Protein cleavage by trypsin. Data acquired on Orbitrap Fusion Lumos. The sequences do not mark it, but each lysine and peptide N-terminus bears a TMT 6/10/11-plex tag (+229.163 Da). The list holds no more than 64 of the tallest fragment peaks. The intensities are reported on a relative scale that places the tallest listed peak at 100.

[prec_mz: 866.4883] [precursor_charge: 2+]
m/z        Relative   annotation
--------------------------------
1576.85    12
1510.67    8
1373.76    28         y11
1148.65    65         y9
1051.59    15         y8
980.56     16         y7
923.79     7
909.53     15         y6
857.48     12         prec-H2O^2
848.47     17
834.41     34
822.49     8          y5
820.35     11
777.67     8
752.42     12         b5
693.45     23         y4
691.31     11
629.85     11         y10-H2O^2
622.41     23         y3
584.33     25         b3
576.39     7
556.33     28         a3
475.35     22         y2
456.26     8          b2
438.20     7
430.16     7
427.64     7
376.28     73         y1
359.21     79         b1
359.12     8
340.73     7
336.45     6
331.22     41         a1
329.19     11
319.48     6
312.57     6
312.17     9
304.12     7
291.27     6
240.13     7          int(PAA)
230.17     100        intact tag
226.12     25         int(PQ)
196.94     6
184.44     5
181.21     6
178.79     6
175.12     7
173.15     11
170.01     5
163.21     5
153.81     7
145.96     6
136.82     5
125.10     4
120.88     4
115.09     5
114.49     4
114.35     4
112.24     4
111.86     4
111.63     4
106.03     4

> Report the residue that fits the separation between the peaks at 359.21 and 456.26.
The difference is 97.05, which corresponds to proline (P), residue mass 97.05.

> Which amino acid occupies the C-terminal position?
Lysine (K)

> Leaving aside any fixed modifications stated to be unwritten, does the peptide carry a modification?
Negative.

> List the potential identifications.
EPQPAASEAFVK
Certainty: 99%

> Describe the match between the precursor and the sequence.
Compared with the calculated m/z (866.4877), the error amounts to +0.7 ppm.

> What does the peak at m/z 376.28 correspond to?
The peak at m/z 376.28 is assigned to y1, which represents the last residue (K), charge 1+.

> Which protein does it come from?
PRKCA-binding protein (PICK1, A0A8C0NFZ2), residues 198 to 209.